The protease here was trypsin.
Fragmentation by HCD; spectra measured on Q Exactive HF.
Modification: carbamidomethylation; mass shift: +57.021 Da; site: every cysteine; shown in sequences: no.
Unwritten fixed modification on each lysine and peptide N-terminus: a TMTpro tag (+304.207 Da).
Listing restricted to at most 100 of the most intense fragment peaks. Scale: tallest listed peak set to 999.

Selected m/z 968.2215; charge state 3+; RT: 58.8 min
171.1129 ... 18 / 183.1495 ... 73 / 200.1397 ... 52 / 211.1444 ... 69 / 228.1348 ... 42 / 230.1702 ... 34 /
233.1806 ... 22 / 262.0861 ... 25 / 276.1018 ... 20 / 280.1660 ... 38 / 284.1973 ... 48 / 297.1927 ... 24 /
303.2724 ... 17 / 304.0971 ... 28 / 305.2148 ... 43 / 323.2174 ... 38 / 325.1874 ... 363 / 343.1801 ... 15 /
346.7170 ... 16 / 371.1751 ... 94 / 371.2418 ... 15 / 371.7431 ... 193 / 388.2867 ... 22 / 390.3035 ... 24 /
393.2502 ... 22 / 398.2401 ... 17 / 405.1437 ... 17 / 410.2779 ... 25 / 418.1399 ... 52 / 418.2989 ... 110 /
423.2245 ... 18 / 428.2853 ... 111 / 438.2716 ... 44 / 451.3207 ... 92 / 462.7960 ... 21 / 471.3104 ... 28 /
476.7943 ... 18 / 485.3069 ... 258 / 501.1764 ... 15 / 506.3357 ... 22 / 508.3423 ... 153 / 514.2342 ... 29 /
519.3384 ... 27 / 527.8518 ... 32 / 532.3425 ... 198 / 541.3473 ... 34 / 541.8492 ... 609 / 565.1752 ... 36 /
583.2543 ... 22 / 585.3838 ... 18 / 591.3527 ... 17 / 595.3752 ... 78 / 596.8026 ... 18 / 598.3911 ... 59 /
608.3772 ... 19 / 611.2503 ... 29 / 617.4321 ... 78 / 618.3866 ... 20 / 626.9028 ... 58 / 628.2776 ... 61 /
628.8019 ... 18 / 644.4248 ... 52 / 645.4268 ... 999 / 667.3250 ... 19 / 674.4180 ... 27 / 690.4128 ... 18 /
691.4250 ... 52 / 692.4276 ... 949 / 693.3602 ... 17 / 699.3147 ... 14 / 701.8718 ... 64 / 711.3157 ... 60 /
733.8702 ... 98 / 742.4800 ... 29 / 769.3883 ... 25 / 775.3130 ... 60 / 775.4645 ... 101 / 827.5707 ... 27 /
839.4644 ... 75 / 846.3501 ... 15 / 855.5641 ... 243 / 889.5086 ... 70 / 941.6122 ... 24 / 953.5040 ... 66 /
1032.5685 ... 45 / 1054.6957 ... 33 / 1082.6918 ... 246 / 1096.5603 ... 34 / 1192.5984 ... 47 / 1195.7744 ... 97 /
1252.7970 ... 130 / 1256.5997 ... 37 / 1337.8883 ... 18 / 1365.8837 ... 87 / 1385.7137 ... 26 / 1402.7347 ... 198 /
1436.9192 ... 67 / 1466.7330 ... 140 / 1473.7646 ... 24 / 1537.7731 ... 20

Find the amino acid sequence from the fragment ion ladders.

With m/z 968.2215 and charge 3+, the precursor has a neutral mass of 2901.643 Da.

In the y series, reading runs from the C-terminus and begins at water plus a proton (19.018):
y1 451.3207: +432.3029 = K(+304.21)
y2 508.3423: +57.0216 = G
y3 595.3752: +87.0329 = S
y4 692.4276: +97.0524 = P
y5 839.4644: +147.0368 = M(+15.99)
y6 953.5040: +114.0396 = N
y7 1096.5603: +143.0563 = E(+14.02)
y8 1256.5997: +160.0394 = C(+57.02)
y10 1466.7330: +210.1333 = a gap (could be L/I + P, in either order)
y11 1537.7731: +71.0401 = A
Intact peptide (MH+) less the final y ion: 1364.88 = residues not identified by this step

b fragments, read from the N-terminus, starting with one proton (1.007):
b1 418.2989: +417.2916 = L/I with the terminal +304.21
b2 532.3425: +114.0436 = N
b3 645.4268: +113.0843 = L/I
b4 742.4800: +97.0532 = P
b5 855.5641: +113.0841 = L/I
b7 1082.6918: +227.1277 = a gap (could be A + R, or L/I + N, or Q + V, in either order)
b8 1195.7744: +113.0826 = L/I
b9 1252.7970: +57.0226 = G
b10 1365.8837: +113.0867 = L/I
b11 1436.9192: +71.0355 = A

Reading, N- to C-terminus: LNLPL<gap 227.1277>LGLA<gap 210.1333>CE(me)NM(ox)PSGK (unresolved stretches are given as masses). Any L could be I.

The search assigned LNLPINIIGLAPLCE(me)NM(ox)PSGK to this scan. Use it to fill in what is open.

Gap 227.1277 -> NI (227.127)
Gap 210.1333 -> PL (210.137)
Whole peptide: calculated 2901.632 Da, measured 2901.643.

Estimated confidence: 90%
Fragment matches: 645.43 = b3+, 692.43 = y4+, 325.19 = internal NLP, 1082.69 = b7+, 855.56 = b5+, 532.34 = b2+, 1402.73 = y10-CH4SO+, 508.34 = y2+, 1466.73 = y10+, 1252.80 = b9+, 418.30 = b1+, 775.46 = y5-CH4SO+, 733.87 = y10++, 1195.77 = b8+, 371.18 = internal PLC, 451.32 = y1+, 1365.88 = b10+, 617.43 = a3+, 595.38 = y3+, 839.46 = y5+, 183.15 = internal LP-CO, 889.51 = y6-CH4SO+, 211.14 = internal LP, 1436.92 = b11+, 953.50 = y6+, 701.87 = y10-CH4SO++, 628.28 = internal PLCE(me)N, 775.31 = internal PLCE(me)NM(ox), 200.14 = internal NL-CO, 418.14 = internal CE(me)N, 284.20 = internal IIG, 1192.60 = y8-CH4SO+, 1032.57 = y7-CH4SO+, 438.27 = internal NLPI, 305.21 = tag ion, 228.13 = internal NL, 1256.60 = y8+, 565.18 = internal CE(me)NM(ox), 1096.56 = y7+, 1054.70 = a7+, 742.48 = b4+, 514.23 = internal PLCE(me), 304.10 = internal CE(me), 674.42 = y4-H2O+, 827.57 = a5+, 262.09 = internal NM(ox), 769.39 = y11++, 1473.76 = y11-CH4SO+, 390.30 = a1+, 276.10 = internal CE(me)-CO, 1537.77 = y11+, 608.38 = internal PINIIG, 596.80 = y8-CH4SO++, 171.11 = internal IG, 628.80 = y8++, 1337.89 = a10+, 405.14 = internal E(me)NM(ox), 398.24 = internal NIIG, 346.72 = y4++